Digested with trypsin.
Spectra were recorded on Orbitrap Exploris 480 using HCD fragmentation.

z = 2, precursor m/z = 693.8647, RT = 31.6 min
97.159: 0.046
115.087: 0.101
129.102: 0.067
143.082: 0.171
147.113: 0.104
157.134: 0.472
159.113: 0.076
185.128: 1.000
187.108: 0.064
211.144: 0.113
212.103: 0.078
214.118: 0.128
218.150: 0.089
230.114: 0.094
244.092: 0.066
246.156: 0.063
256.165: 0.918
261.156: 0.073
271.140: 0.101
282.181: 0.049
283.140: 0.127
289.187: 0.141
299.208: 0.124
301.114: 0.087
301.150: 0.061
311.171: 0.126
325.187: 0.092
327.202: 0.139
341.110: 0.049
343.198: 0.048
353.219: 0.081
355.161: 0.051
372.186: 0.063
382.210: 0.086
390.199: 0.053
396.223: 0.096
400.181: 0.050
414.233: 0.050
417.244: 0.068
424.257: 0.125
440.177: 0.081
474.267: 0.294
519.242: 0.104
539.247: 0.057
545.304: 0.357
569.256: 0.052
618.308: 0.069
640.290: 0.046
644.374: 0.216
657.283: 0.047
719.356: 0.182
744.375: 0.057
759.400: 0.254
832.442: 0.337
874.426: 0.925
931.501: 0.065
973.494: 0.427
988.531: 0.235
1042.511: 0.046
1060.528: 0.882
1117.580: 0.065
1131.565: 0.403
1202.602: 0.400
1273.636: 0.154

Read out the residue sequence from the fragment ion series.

The uncharged mass of the precursor at m/z 693.8647 (2+) is 1385.715 Da.

y ladder as read from the C-terminus, with water plus a proton (19.018) as the base:
y1 147.113: +128.095 = K
y2 218.150: +71.037 = A
y3 289.187: +71.037 = A
y4 417.244: +128.057 = Q
y5 474.267: +57.023 = G
y6 545.304: +71.037 = A
y7 644.374: +99.070 = V
y8 759.400: +115.026 = D
y9 874.426: +115.026 = D
y10 973.494: +99.068 = V
y11 1060.528: +87.034 = S
y12 1131.565: +71.037 = A
y13 1202.602: +71.037 = A
y14 1273.636: +71.034 = A
MH+ minus the last y ion: 113.09 = L/I

The b-ion series, read from the N-terminus, with a start of 1.007 (one proton):
b2 185.128: +184.121 = possibly A + L/I (order not shown)
b3 256.165: +71.037 = A
b4 327.202: +71.037 = A
b5 414.233: +87.031 = S

The matched sequence, IAAASVDDVAGQAAK, has a theoretical mass of 1385.715 Da. Note that the steps do not separate L from I.

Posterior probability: 99%
Fragment ions: 115.087 -> int AA-CO | 129.102 -> y1-H2O | 143.082 -> int AA | 147.113 -> y1 | 157.134 -> a2 | 159.113 -> int SV-CO | 185.128 -> b2 | 187.108 -> int SV | 212.103 -> int AAS-H2O | 214.118 -> int AAA | 218.150 -> y2 | 230.114 -> int AAS | 256.165 -> b3 | 289.187 -> y3 | 299.208 -> a4 | 301.150 -> int AAAS | 327.202 -> b4 | 396.223 -> b5-H2O | 414.233 -> b5 | 417.244 -> y4 | 474.267 -> y5 | 545.304 -> y6 | 644.374 -> y7 | 759.400 -> y8 | 874.426 -> y9 | 973.494 -> y10 | 1042.511 -> y11-H2O | 1060.528 -> y11 | 1131.565 -> y12 | 1202.602 -> y13 | 1273.636 -> y14
Likely co-fragmented peptide: VGNEGVITVEENK (2+, m/z 694.36): 261.156 -> y2 | 271.140 -> b3 | 390.199 -> y3 | 400.181 -> b4 | 519.242 -> y4 | 618.308 -> y5 | 719.356 -> y6 | 832.442 -> y7 | 988.531 -> y9 | 1117.580 -> y10